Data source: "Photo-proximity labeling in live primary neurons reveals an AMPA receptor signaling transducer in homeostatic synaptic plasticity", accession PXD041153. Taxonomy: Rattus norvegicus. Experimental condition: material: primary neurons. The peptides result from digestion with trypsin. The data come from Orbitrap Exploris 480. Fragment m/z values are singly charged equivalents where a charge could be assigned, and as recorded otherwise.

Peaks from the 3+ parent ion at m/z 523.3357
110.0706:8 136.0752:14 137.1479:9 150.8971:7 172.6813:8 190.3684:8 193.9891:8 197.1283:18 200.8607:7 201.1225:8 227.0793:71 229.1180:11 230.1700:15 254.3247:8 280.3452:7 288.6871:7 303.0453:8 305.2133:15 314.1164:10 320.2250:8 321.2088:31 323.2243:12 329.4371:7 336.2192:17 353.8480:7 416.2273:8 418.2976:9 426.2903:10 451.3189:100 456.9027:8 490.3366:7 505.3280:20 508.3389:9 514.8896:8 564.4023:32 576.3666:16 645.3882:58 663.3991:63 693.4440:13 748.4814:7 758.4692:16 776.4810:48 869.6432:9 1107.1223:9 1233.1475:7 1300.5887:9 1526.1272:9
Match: [TMTpro]-SLASLVEIK[TMTpro] - secure, 99%
Elemental formula: C59[13C]14H128N12[15N]4O20
Monoisotopic mass: 1566.9842 Da
Error: +0.7 ppm
Intensity explained: 51%
Backbone bonds with an ion: 7 of 8
Protein: Kinesin-like protein KIF21B (Kif21b, F1M5N7)
Neutral mass: 1566.985 Da
Residues whose order the peaks leave open: S1-L2
Identified fragments: {"y1+": 451.3189, "b4+": 663.3991, "b4-H2O+": 645.3882, "b5+": 776.4810, "y2+": 564.4023, "b2+": 505.3280, "b3+": 576.3666, "b5-H2O+": 758.4692, "tag ion": 305.2133, "y3+": 693.4440, "int VE": 229.1180, "int SL": 201.1225, "a5+": 748.4814}